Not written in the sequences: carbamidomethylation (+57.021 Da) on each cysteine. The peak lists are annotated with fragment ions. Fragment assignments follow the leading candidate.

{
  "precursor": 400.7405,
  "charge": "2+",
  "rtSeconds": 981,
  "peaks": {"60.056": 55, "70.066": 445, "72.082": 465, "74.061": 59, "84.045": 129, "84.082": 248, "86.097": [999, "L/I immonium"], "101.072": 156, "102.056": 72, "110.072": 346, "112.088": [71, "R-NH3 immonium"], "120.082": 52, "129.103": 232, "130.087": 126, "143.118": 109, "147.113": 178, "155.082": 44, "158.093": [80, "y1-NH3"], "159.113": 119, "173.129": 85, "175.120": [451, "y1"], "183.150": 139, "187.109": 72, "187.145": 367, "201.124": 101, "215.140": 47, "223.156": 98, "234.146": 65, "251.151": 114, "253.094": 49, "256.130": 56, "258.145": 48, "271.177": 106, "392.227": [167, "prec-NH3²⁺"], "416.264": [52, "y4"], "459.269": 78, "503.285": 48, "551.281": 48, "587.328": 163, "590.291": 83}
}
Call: RLDIAGR, probability 20% or RTAPSLR, probability 5%
Observed mass: 799.466 Da

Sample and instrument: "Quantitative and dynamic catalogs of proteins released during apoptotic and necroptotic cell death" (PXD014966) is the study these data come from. Biological source: Homo sapiens. Experimental condition: time: 1 h; method: label-free. Proteins were cut into peptides with trypsin. MS/MS fragmentation: HCD.